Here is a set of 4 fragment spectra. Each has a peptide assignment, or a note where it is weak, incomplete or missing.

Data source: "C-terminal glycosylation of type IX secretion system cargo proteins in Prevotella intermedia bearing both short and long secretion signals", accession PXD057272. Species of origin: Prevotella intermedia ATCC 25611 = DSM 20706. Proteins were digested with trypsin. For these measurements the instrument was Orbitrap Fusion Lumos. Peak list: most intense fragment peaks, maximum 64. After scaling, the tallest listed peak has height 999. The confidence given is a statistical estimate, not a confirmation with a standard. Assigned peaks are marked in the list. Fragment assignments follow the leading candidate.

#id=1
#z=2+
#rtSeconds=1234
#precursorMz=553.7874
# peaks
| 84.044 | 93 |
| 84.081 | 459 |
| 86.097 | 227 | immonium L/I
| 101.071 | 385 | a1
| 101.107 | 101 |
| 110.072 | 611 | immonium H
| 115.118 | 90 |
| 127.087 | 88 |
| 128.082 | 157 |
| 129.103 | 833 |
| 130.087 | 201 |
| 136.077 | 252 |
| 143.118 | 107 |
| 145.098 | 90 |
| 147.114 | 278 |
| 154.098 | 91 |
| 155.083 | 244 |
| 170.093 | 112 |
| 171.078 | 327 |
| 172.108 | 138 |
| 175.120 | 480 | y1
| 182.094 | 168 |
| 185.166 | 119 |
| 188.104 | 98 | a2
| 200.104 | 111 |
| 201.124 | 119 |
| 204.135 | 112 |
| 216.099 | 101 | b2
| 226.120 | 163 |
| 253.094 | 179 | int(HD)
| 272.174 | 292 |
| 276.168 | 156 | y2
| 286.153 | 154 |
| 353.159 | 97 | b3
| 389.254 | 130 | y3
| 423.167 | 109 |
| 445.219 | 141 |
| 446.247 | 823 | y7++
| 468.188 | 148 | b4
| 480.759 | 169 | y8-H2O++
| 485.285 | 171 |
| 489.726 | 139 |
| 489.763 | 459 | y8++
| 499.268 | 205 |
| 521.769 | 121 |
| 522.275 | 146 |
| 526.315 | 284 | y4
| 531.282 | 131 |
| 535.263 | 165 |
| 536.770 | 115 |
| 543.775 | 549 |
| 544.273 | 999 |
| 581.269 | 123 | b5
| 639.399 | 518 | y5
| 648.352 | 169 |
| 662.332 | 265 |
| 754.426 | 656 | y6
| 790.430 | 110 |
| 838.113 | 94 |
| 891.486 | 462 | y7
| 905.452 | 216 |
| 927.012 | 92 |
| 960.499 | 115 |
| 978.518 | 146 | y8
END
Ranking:
1) (+57.02)-ASHDLHLTR: 80%
2) something unlisted: 20%

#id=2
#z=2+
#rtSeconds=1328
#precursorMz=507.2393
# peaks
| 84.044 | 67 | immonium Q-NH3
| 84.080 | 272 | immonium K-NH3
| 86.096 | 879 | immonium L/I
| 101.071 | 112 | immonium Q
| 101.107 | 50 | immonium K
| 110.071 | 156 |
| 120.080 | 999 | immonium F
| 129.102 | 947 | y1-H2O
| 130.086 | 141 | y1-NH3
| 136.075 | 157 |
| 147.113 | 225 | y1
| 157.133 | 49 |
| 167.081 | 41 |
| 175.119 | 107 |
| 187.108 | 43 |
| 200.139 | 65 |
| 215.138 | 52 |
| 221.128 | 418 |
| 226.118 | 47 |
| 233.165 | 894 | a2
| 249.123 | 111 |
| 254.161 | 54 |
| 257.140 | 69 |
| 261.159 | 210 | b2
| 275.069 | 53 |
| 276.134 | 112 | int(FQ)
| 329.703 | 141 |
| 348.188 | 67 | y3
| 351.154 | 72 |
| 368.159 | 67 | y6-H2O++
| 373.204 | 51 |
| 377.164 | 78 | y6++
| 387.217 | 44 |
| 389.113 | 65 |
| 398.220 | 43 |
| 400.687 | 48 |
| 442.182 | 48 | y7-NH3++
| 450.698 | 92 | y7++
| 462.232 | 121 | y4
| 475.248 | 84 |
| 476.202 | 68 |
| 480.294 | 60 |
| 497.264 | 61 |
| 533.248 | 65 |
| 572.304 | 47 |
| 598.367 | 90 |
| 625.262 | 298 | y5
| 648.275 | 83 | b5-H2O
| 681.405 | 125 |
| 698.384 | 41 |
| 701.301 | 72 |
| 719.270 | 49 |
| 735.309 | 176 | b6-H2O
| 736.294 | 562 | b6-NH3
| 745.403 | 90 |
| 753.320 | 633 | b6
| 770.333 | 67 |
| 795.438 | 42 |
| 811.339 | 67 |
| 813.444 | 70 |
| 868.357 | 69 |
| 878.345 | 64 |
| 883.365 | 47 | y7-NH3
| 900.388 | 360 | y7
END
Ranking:
1) LFQM(+31.99)NSNK: 90%
Protein: Elongation factor G (fusA, A0A0S3UJJ2); Organism: Prevotella intermedia

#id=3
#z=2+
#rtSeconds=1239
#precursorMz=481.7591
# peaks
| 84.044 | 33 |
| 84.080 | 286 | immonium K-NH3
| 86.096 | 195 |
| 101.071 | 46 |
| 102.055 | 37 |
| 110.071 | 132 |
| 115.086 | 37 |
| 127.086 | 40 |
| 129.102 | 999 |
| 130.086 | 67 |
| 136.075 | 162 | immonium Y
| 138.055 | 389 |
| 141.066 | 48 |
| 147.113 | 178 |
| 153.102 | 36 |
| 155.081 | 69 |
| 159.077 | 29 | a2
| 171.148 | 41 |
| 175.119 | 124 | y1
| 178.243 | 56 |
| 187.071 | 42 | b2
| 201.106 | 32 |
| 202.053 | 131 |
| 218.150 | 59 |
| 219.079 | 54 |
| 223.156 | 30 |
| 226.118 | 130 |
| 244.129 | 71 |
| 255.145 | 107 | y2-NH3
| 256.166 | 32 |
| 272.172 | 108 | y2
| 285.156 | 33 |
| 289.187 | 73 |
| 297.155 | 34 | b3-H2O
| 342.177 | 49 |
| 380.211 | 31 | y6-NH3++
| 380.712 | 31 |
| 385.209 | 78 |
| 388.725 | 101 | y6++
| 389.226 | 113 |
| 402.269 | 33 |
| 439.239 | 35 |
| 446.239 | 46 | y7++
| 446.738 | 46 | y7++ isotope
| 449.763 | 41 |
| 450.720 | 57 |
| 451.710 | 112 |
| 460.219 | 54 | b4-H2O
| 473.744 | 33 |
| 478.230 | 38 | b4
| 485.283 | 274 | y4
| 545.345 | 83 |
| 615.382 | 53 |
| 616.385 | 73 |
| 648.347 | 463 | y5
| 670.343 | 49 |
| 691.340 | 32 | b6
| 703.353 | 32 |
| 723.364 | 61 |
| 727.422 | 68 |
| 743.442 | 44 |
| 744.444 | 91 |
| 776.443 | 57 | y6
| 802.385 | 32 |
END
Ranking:
1) ADKYNVPR: 90%
Protein: Elongation factor G (fusA, A0A0S3UJJ2); Organism: Prevotella intermedia

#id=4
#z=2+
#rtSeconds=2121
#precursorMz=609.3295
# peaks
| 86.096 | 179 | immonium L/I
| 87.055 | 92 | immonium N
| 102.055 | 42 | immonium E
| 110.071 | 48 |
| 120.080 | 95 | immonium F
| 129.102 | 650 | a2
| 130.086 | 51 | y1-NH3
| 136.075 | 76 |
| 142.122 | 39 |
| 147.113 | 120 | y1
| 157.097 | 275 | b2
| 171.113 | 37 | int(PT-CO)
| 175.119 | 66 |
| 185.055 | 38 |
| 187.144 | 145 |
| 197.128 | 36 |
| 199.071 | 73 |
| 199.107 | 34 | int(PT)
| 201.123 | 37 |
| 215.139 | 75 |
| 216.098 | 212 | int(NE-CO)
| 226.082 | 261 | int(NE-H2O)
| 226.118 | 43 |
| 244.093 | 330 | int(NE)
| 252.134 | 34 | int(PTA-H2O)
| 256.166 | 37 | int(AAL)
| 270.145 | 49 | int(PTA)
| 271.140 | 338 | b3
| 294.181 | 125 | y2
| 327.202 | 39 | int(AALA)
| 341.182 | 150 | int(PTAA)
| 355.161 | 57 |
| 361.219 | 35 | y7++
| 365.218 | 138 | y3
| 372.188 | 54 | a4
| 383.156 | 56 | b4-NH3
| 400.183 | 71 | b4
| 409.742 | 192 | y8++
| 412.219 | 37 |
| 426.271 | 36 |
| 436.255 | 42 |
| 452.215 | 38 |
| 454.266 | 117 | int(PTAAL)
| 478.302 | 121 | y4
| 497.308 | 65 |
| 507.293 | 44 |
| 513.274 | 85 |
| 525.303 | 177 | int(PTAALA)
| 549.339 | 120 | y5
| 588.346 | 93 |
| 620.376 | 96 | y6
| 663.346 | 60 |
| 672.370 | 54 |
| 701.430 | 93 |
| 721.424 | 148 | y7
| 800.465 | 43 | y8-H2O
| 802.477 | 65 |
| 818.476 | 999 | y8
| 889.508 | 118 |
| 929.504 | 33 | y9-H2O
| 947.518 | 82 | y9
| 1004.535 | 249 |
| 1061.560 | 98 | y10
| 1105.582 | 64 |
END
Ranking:
1) GVNEPTAALAFK: 99%
Protein: Elongation factor G (fusA, A0A0S3UJJ2); Organism: Prevotella intermedia